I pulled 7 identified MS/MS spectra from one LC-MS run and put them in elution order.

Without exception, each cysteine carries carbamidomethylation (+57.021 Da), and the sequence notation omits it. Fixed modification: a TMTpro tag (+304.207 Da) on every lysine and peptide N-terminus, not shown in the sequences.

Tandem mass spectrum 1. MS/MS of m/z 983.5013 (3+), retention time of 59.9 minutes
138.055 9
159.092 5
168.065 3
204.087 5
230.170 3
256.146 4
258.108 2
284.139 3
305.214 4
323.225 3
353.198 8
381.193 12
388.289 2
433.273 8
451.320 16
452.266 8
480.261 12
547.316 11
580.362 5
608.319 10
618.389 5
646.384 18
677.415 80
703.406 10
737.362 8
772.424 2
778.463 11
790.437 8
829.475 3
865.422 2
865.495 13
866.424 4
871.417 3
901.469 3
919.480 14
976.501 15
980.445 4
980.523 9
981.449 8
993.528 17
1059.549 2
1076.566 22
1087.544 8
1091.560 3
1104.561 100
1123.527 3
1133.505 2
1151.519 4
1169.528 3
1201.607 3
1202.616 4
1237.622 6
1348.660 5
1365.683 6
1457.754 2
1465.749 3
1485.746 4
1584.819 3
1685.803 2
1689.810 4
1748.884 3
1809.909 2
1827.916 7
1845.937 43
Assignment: QNVGSEGQPPWVQEQDSTPEK [very strong, 99%]
Elemental formula: C115[13C]14H200N30[15N]4O44; Precursor mass error: +0.4 ppm; Matched intensity: 72%; Neutral mass: 2947.482 Da; Order taken from the database: P10-V12, E14-Q15
Annotation:
138.055 9 ?
159.092 5 immonium W
168.065 3 ?
204.087 5 ?
230.170 3 ?
256.146 4 int. PW-CO
258.108 2 int. QE
284.139 3 int. PW
305.214 4 tag ion
323.225 3 ?
353.198 8 ?
381.193 12 int. PPW
388.289 2 ?
433.273 8 b1
451.320 16 y1
452.266 8 ?
480.261 12 int. PPWV
547.316 11 b2
580.362 5 y2
608.319 10 int. PPWVQ
618.389 5 a3
646.384 18 b3
677.415 80 y3
703.406 10 b4
737.362 8 int. PPWVQE
772.424 2 b5-H2O
778.463 11 y4
790.437 8 b5
829.475 3 ?
865.422 2 ?
865.495 13 y5
866.424 4 ?
871.417 3 ?
901.469 3 b6-H2O
919.480 14 b6
976.501 15 b7
980.445 4 ?
980.523 9 y6
981.449 8 ?
993.528 17 ?
1059.549 2 ?
1076.566 22 a8
1087.544 8 ?
1091.560 3 y7-NH3
1104.561 100 b8
1123.527 3 ?
1133.505 2 ?
1151.519 4 ?
1169.528 3 ?
1201.607 3 b9
1202.616 4 b9 isotope
1237.622 6 y8
1348.660 5 y9-NH3
1365.683 6 y9
1457.754 2 ?
1465.749 3 ?
1485.746 4 ?
1584.819 3 ?
1685.803 2 ?
1689.810 4 ?
1748.884 3 ?
1809.909 2 ?
1827.916 7 y13-NH3
1845.937 43 ?

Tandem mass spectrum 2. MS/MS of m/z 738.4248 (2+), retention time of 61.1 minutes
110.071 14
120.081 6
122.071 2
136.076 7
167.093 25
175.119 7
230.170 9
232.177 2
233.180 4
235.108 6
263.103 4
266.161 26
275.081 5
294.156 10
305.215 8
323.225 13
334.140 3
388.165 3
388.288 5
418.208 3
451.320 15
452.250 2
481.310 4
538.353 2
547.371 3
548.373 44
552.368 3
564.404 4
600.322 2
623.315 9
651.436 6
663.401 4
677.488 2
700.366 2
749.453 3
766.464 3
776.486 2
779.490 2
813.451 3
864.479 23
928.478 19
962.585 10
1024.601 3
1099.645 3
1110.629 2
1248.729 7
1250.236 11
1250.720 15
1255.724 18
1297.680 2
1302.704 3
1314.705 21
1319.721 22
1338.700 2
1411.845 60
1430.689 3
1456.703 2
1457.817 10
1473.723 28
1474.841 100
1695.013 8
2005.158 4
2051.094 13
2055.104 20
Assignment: M(+15.99)FTIDPK [strong, 90%]
Elemental formula: C55[13C]14H112N10[15N]4O18S; Precursor mass error: -0.0 ppm; Matched intensity: 19%; Neutral mass: 1474.835 Da; Order taken from the database: F2-T3
Annotation:
110.071 14 ?
120.081 6 immonium F
122.071 2 ?
136.076 7 ?
167.093 25 ?
175.119 7 ?
230.170 9 ?
232.177 2 ?
233.180 4 ?
235.108 6 ?
263.103 4 ?
266.161 26 ?
275.081 5 ?
294.156 10 ?
305.215 8 tag ion
323.225 13 ?
334.140 3 ?
388.165 3 ?
388.288 5 ?
418.208 3 ?
451.320 15 y1
452.250 2 b1
481.310 4 ?
538.353 2 ?
547.371 3 ?
548.373 44 y2
552.368 3 ?
564.404 4 ?
600.322 2 ?
623.315 9 ?
651.436 6 ?
663.401 4 y3
677.488 2 ?
700.366 2 b3
749.453 3 b4-CH4SO
766.464 3 ?
776.486 2 y4
779.490 2 ?
813.451 3 b4
864.479 23 b5-CH4SO
928.478 19 b5
962.585 10 ?
1024.601 3 y6
1099.645 3 ?
1110.629 2 ?
1248.729 7 ?
1250.236 11 ?
1250.720 15 ?
1255.724 18 ?
1297.680 2 ?
1302.704 3 ?
1314.705 21 ?
1319.721 22 ?
1338.700 2 ?
1411.845 60 ?
1430.689 3 ?
1456.703 2 ?
1457.817 10 ?
1473.723 28 ?
1474.841 100 ?
1695.013 8 ?
2005.158 4 ?
2051.094 13 ?
2055.104 20 ?

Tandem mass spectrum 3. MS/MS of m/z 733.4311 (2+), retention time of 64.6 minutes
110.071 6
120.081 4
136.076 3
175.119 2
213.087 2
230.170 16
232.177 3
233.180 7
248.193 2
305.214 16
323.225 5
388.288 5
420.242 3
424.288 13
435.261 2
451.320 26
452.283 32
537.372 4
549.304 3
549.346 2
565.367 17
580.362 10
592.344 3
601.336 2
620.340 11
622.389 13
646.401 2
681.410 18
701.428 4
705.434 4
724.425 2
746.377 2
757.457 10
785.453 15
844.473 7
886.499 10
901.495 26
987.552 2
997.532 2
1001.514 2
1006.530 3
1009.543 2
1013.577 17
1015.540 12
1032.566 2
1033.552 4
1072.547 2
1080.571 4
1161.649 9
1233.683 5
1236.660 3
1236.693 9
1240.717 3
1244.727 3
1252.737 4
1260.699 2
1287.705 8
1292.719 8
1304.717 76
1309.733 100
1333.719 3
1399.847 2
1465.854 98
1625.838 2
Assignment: FLGYTEK [very strong, 99%]
Elemental formula: C57[13C]14H110N10[15N]4O18; Precursor mass error: +0.2 ppm; Matched intensity: 48%; Neutral mass: 1464.848 Da; Order taken from the database: none
Annotation:
110.071 6 ?
120.081 4 immonium F
136.076 3 immonium Y
175.119 2 ?
213.087 2 ?
230.170 16 ?
232.177 3 ?
233.180 7 ?
248.193 2 ?
305.214 16 tag ion
323.225 5 ?
388.288 5 ?
420.242 3 ?
424.288 13 a1
435.261 2 ?
451.320 26 y1
452.283 32 b1
537.372 4 a2
549.304 3 ?
549.346 2 ?
565.367 17 b2
580.362 10 y2
592.344 3 ?
601.336 2 ?
620.340 11 ?
622.389 13 b3
646.401 2 ?
681.410 18 y3
701.428 4 ?
705.434 4 ?
724.425 2 parent-H2O²⁺
746.377 2 ?
757.457 10 a4
785.453 15 b4
844.473 7 y4
886.499 10 b5
901.495 26 y5
987.552 2 a6
997.532 2 b6-H2O
1001.514 2 ?
1006.530 3 ?
1009.543 2 ?
1013.577 17 ?
1015.540 12 b6
1032.566 2 ?
1033.552 4 ?
1072.547 2 ?
1080.571 4 ?
1161.649 9 ?
1233.683 5 ?
1236.660 3 ?
1236.693 9 ?
1240.717 3 ?
1244.727 3 ?
1252.737 4 ?
1260.699 2 ?
1287.705 8 ?
1292.719 8 ?
1304.717 76 ?
1309.733 100 ?
1333.719 3 ?
1399.847 2 ?
1465.854 98 parent
1625.838 2 ?

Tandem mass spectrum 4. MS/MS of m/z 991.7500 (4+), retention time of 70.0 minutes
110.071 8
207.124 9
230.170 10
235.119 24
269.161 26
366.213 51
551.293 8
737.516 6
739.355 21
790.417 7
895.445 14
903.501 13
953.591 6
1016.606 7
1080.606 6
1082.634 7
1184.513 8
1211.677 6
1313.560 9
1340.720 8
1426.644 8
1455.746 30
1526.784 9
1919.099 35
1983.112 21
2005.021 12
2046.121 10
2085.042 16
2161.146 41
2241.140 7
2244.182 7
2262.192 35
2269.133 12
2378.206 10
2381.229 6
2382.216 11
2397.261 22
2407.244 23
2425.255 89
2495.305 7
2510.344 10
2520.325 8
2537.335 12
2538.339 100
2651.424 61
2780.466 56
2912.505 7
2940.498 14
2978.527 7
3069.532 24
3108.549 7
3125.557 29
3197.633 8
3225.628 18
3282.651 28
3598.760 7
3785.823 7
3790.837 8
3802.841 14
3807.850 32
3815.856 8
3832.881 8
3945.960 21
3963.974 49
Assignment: KSEEEEDASKDTYIIECEGVGMANPHL [very strong, 99%]
Elemental formula: C151[13C]21H274N36[15N]6O59S2; Precursor mass error: +0.2 ppm; Matched intensity: 74%; Neutral mass: 3962.971 Da; Order taken from the database: S2-E3, S9-K10, G19-V20, A23-N24
Annotation:
110.071 8 immonium H
207.124 9 int. PH-CO
230.170 10 ?
235.119 24 int. PH
269.161 26 y2
366.213 51 y3
551.293 8 y5
737.516 6 b1
739.355 21 y7
790.417 7 ?
895.445 14 y9
903.501 13 ?
953.591 6 b3
1016.606 7 ?
1080.606 6 ?
1082.634 7 b4
1184.513 8 y11
1211.677 6 b5
1313.560 9 y12
1340.720 8 b6
1426.644 8 y13
1455.746 30 b7
1526.784 9 b8
1919.099 35 ?
1983.112 21 ?
2005.021 12 ?
2046.121 10 b10
2085.042 16 ?
2161.146 41 b11
2241.140 7 ?
2244.182 7 b12-H2O
2262.192 35 b12
2269.133 12 ?
2378.206 10 ?
2381.229 6 ?
2382.216 11 ?
2397.261 22 a13
2407.244 23 b13-H2O
2425.255 89 b13
2495.305 7 ?
2510.344 10 a14
2520.325 8 b14-H2O
2537.335 12 ?
2538.339 100 b14
2651.424 61 b15
2780.466 56 b16
2912.505 7 a17
2940.498 14 b17
2978.527 7 ?
3069.532 24 b18
3108.549 7 b19-H2O
3125.557 29 ?
3197.633 8 a20
3225.628 18 b20
3282.651 28 b21
3598.760 7 b24
3785.823 7 ?
3790.837 8 ?
3802.841 14 ?
3807.850 32 ?
3815.856 8 b26-NH3
3832.881 8 b26
3945.960 21 ?
3963.974 49 parent

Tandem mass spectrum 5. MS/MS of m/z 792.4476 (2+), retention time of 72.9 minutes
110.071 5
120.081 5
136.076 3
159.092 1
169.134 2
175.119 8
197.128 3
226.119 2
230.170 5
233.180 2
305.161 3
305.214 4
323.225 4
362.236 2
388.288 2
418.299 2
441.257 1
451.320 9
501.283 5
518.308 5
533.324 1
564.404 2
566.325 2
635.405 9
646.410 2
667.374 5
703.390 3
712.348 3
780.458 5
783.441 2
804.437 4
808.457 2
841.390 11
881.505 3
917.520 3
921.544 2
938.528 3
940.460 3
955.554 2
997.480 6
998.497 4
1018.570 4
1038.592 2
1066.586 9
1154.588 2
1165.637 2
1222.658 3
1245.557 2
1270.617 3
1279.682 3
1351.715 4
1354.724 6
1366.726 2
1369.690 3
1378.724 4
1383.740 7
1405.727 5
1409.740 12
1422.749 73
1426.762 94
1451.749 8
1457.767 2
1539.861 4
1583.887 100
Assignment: GGFTLTGQPVFR [strong, 90%]
Elemental formula: C67[13C]7H115N17[15N]2O19; Precursor mass error: +0.9 ppm; Matched intensity: 36%; Neutral mass: 1582.881 Da; Order taken from the database: P9-F11
Annotation:
110.071 5 ?
120.081 5 immonium F
136.076 3 ?
159.092 1 ?
169.134 2 ?
175.119 8 y1
197.128 3 ?
226.119 2 ?
230.170 5 ?
233.180 2 ?
305.161 3 y2-NH3
305.214 4 tag ion
323.225 4 ?
362.236 2 b1
388.288 2 ?
418.299 2 ?
441.257 1 ?
451.320 9 ?
501.283 5 y4-NH3
518.308 5 y4
533.324 1 ?
564.404 2 ?
566.325 2 b3
635.405 9 ?
646.410 2 ?
667.374 5 b4
703.390 3 y6
712.348 3 ?
780.458 5 b5
783.441 2 parent-H2O²⁺
804.437 4 y7
808.457 2 ?
841.390 11 ?
881.505 3 b6
917.520 3 y8
921.544 2 ?
938.528 3 b7
940.460 3 ?
955.554 2 ?
997.480 6 ?
998.497 4 ?
1018.570 4 y9
1038.592 2 a8
1066.586 9 b8
1154.588 2 ?
1165.637 2 y10
1222.658 3 y11
1245.557 2 ?
1270.617 3 ?
1279.682 3 ?
1351.715 4 ?
1354.724 6 ?
1366.726 2 ?
1369.690 3 ?
1378.724 4 ?
1383.740 7 ?
1405.727 5 ?
1409.740 12 ?
1422.749 73 ?
1426.762 94 ?
1451.749 8 ?
1457.767 2 ?
1539.861 4 ?
1583.887 100 parent

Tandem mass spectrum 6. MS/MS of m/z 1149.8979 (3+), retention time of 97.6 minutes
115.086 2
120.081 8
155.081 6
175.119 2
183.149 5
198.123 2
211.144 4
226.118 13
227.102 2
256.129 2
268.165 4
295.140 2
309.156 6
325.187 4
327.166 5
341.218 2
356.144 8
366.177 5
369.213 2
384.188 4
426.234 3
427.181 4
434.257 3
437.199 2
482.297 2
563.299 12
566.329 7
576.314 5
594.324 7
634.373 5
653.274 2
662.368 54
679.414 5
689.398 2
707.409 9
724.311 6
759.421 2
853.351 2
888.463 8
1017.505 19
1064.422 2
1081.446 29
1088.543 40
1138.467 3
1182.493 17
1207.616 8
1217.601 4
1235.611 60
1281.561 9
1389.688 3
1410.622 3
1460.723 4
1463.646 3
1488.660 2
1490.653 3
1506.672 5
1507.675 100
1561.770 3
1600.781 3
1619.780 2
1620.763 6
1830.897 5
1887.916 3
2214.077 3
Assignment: EEVPEEAFPGATGPLLPQVTPMEASEMMR [very strong, 99%]
Elemental formula: C144[13C]7H240N34[15N]2O49S3; Precursor mass error: -0.4 ppm; Matched intensity: 67%; Neutral mass: 3446.672 Da; Order taken from the database: P9-G10, G13-L16, P17-Q18, P21-M22, S25-E26
Annotation:
115.086 2 ?
120.081 8 immonium F
155.081 6 int. PG
175.119 2 y1
183.149 5 int. PL-CO
198.123 2 int. PQ-CO
211.144 4 int. PL
226.118 13 int. PQ
227.102 2 int. PE
256.129 2 int. TGP
268.165 4 int. GPL
295.140 2 ?
309.156 6 ?
325.187 4 int. PQV
327.166 5 int. PGAT
341.218 2 ?
356.144 8 int. PEE
366.177 5 ?
369.213 2 int. TGPL
384.188 4 int. PGATG
426.234 3 int. PQVT
427.181 4 y7²⁺
434.257 3 b1
437.199 2 y3
482.297 2 ?
563.299 12 b2
566.329 7 ?
576.314 5 ?
594.324 7 ?
634.373 5 a3
653.274 2 y5
662.368 54 b3
679.414 5 ?
689.398 2 ?
707.409 9 ?
724.311 6 y6
759.421 2 b4
853.351 2 y7
888.463 8 b5
1017.505 19 b6
1064.422 2 y9-NH3
1081.446 29 y9
1088.543 40 b7
1138.467 3 ?
1182.493 17 y10
1207.616 8 a8
1217.601 4 b8-H2O
1235.611 60 b8
1281.561 9 y11
1389.688 3 b10
1410.622 3 ?
1460.723 4 b11
1463.646 3 ?
1488.660 2 y13-H2O
1490.653 3 ?
1506.672 5 y13
1507.675 100 ?
1561.770 3 b12
1600.781 3 b13-H2O
1619.780 2 ?
1620.763 6 ?
1830.897 5 ?
1887.916 3 ?
2214.077 3 ?

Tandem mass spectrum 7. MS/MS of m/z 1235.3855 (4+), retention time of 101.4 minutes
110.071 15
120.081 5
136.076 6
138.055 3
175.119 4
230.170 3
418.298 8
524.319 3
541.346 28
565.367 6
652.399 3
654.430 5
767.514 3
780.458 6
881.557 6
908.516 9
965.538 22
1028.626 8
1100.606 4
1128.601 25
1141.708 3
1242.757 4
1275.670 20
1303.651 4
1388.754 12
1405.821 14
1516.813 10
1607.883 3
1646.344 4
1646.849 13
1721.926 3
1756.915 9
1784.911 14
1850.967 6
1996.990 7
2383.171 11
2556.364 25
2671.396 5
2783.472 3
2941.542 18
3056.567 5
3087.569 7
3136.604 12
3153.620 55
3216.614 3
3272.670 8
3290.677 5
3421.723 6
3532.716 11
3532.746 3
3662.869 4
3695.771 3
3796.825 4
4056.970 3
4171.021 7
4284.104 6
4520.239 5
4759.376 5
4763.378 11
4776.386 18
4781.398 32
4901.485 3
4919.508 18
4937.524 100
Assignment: LFSQQGYFLQMHPDGTIDGTKDENSDYTLFNLIPVGLR [very strong, 99%]
Elemental formula: C211[13C]14H343N51[15N]4O67S; Precursor mass error: -1.3 ppm; Matched intensity: 50%; Neutral mass: 4937.513 Da; Order taken from the database: P13-D14, G15-I17, G19-D22, S25-D26, P34-L37
Annotation:
110.071 15 immonium H
120.081 5 immonium F
136.076 6 immonium Y
138.055 3 ?
175.119 4 y1
230.170 3 ?
418.298 8 b1
524.319 3 y5-NH3
541.346 28 y5
565.367 6 b2
652.399 3 b3
654.430 5 y6
767.514 3 y7
780.458 6 b4
881.557 6 y8
908.516 9 b5
965.538 22 b6
1028.626 8 y9
1100.606 4 a7
1128.601 25 b7
1141.708 3 y10
1242.757 4 y11
1275.670 20 b8
1303.651 4 ?
1388.754 12 b9
1405.821 14 y12
1516.813 10 b10
1607.883 3 y14
1646.344 4 y27²⁺
1646.849 13 parent³⁺
1721.926 3 y15
1756.915 9 a12
1784.911 14 b12
1850.967 6 y16
1996.990 7 b14
2383.171 11 b18
2556.364 25 y20
2671.396 5 y21
2783.472 3 ?
2941.542 18 ?
3056.567 5 ?
3087.569 7 ?
3136.604 12 y26-H2O
3153.620 55 ?
3216.614 3 ?
3272.670 8 ?
3290.677 5 ?
3421.723 6 ?
3532.716 11 ?
3532.746 3 y29-H2O
3662.869 4 ?
3695.771 3 ?
3796.825 4 ?
4056.970 3 ?
4171.021 7 ?
4284.104 6 ?
4520.239 5 ?
4759.376 5 ?
4763.378 11 ?
4776.386 18 ?
4781.398 32 ?
4901.485 3 ?
4919.508 18 ?
4937.524 100 ?

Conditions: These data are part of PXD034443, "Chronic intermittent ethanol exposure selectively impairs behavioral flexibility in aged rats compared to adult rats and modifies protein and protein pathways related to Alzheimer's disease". Sample: Rattus norvegicus. Experimental condition: material: hippocampus; time: young adult (8 weeks old at start); tmt mix: ethanol gavage and water gavage rats; fraction: 15. Cleavage enzyme: trypsin. Measurements were performed with Q Exactive HF as the instrument.